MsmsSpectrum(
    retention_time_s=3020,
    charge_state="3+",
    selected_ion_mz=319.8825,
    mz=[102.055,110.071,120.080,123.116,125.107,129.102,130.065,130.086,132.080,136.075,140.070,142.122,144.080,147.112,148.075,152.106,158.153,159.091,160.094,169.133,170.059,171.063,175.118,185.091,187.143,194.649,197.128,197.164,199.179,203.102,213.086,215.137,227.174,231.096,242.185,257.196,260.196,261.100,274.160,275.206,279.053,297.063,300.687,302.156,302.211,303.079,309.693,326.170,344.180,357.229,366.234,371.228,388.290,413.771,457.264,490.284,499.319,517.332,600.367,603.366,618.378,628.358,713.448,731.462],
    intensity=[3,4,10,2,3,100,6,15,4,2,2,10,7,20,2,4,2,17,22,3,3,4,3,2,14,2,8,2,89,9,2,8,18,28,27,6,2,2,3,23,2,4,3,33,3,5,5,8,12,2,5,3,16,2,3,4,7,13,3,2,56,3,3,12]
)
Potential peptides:
* ILIETLKK (confidence 0.90)
PTMs: none
Precursor error: -1.4 ppm
Neutral mass: 956.626 Da
Peak labels: 129.10 [y1-18], 199.18 [a2], 618.38 [y5], 275.21 [y2], 147.11 [y1], 227.17 [b2], 388.29 [y3], 130.09 [y1-17], 344.18 [int. IET], 731.46 [y6], 326.17 [int. IET-18], 257.20 [y2-18], 366.23 [y6^2+], 309.69 [y5^2+], 713.45 [y6-18], 300.69 [y5-18^2+], 102.06 [Imm-E], 457.26 [int. LIET], 600.37 [y5-18], 357.23 [y6-18^2+], 194.65 [y3^2+], 413.77 [y7-18^2+]

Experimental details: Proteins were proteolysed with trypsin. Acquisition: HCD on Q Exactive.